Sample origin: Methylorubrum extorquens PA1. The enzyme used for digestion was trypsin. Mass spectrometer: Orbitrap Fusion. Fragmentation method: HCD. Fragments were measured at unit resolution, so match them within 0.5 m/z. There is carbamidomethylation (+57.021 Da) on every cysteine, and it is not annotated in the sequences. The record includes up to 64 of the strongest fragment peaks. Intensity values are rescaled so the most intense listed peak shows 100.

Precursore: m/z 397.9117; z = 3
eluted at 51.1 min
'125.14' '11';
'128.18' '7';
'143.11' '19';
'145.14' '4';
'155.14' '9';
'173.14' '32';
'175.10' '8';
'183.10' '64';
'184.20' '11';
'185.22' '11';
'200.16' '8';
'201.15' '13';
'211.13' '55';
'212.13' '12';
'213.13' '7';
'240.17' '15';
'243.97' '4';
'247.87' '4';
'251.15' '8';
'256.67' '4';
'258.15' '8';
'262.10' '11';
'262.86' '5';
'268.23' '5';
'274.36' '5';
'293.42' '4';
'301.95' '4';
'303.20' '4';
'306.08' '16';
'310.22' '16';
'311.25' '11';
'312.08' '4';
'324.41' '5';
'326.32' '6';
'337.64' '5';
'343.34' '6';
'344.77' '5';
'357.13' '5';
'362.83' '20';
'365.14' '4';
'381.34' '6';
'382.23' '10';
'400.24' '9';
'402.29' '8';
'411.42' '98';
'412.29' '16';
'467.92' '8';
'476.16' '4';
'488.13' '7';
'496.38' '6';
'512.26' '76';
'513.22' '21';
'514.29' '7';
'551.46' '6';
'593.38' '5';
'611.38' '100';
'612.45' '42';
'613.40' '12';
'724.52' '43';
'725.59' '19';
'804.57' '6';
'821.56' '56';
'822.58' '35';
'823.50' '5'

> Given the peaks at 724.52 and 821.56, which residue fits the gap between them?
The gap amounts to 97.04; the matching residue is proline (P) at residue mass 97.05.

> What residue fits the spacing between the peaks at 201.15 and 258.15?
That is a gap of 57.00, so it matches glycine (G) (residue mass 57.02).

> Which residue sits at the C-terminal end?
Residue: arginine (R).

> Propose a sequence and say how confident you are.
LSGLPLVIHSR
Assignment confidence: very high

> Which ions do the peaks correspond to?
a2: 173.14
y1: 175.10
b2-H2O: 183.10
y3++: 200.16
b2: 201.15
b3-H2O: 240.17
y4++: 256.67
b3: 258.15
y2: 262.10
y5++: 306.08
y6++: 362.83
y3-NH3: 382.23
y7++: 411.42
y8++: 467.92
y9++: 496.38
y4: 512.26
y4 M+1: 513.22
y5-H2O: 593.38
y5: 611.38
y5 M+1: 612.45
y6: 724.52
y6 M+1: 725.59
y7: 821.56
y7 M+1: 822.58

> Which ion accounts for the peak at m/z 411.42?
The peak at m/z 411.42 is assigned to y7++, which represents the last 7 residues (PLVIHSR), charge 2+.

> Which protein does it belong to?
Putative metallo-dependent hydrolase, putative deoxyribonuclease, TatD family (TK0001_1259, A0A2N9AKG8), residues 121 to 131 (not unique: other genes encoding it, 1).